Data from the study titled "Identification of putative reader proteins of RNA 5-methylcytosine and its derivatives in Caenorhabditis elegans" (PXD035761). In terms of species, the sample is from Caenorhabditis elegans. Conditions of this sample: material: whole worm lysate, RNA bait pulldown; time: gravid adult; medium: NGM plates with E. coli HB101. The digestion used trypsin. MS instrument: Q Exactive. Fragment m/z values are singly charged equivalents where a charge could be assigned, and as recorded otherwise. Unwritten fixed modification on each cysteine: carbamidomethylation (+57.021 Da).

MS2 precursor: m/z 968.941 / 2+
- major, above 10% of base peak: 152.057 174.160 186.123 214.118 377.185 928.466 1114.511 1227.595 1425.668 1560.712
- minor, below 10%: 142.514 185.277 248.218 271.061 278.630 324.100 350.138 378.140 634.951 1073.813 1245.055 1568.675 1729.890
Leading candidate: NVYADM[Oxidation]LGEENAYLYR
P(correct): 0.90
Modifications: oxidation on M6; Molecular formula: C85H125N21O29S; Theoretical neutral mass: 1935.8673 Da; Backbone bonds with an ion: 5 of 15; Observed mass: 1935.867 Da
Interpreted peaks:
186.12 → a2+
214.12 → b2+
350.14 → int YAD
377.19 → b3+
928.47 → y7+
1114.51 → y9+
1227.60 → y10+
1425.67 → y12-CH4SO+
1560.71 → y13+